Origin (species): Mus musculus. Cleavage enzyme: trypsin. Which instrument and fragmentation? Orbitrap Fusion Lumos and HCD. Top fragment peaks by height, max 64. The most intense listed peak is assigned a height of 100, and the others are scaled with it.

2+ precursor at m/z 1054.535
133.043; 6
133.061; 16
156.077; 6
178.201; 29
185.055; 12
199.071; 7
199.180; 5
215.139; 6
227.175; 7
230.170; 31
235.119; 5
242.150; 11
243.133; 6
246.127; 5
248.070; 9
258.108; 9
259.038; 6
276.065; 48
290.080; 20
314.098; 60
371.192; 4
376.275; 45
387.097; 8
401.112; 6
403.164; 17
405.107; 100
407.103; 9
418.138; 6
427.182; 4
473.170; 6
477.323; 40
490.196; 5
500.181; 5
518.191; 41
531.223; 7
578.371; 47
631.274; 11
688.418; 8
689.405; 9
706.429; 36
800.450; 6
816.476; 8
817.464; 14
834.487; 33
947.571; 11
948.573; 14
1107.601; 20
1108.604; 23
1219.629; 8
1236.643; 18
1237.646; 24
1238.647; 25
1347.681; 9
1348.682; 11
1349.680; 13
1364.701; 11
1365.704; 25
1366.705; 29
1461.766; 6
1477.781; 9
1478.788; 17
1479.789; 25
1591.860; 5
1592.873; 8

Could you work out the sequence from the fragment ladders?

Neutral precursor mass: 2107.055 Da, from m/z 1054.535 at charge 2+.

y fragments, read from the C-terminus, starting with one water and one proton (19.018):
y1 376.275: +357.257 = K(+229.16)
y2 477.323: +101.048 = T
y3 578.371: +101.048 = T
y4 706.429: +128.058 = Q
y5 834.487: +128.058 = Q
y6 947.571: +113.084 = L/I
y7 1107.601: +160.030 = C(+57.02)
y8 1236.643: +129.042 = E
y9 1364.701: +128.058 = Q
y10 1477.781: +113.080 = L/I
Subtract the last y ion from the whole peptide (MH+): 630.28 = a stretch that the mass alone does not identify

b series, N-terminal end first, starting from the mass of a proton (1.007):
b2 276.065: +275.058 = maybe C(+57.02) + D; order not shown
b3 405.107: +129.042 = E
b4 518.191: +113.084 = L/I
b5 631.274: +113.083 = L/I

So far the sequence reads {275.058}ELLLQEC(+57.02)LQQTTK(+229.16), with masses in place of the unread parts. L stands for leucine or isoleucine, which have the same mass.

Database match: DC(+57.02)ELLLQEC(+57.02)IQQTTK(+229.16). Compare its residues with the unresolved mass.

Gap 275.058 -> DC(+57.02) (275.058)
Total: 2107.049 Da calculated, 2107.055 Da from the precursor.

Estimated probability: 0.99
Matched peaks: 133.043 immonium C(cam), 199.180 internal-LL-CO, 215.139 internal-EL-CO, 227.175 internal-LL, 230.170 cleaved tag, 242.150 internal-LQ, 243.133 internal-EL, 248.070 a2, 258.108 internal-QE, 276.065 b2, 290.080 internal-C(+57.02)E, 371.192 internal-LQE, 376.275 y1, 387.097 b3-H2O, 403.164 internal-C(+57.02)EL, 405.107 b3, 418.138 internal-QEC(+57.02), 477.323 y2, 490.196 a4, 500.181 b4-H2O, 518.191 b4, 531.223 internal-LQEC(+57.02), 578.371 y3, 631.274 b5, 688.418 y4-H2O, 689.405 y4-NH3, 706.429 y4, 816.476 y5-H2O, 817.464 y5-NH3, 834.487 y5, 947.571 y6, 1107.601 y7, 1108.604 y7 M+1, 1236.643 y8, 1237.646 y8 M+1, 1238.647 y8 M+2, 1347.681 y9-NH3, 1348.682 y9-NH3 M+1, 1349.680 y9-NH3 M+2, 1364.701 y9, 1477.781 y10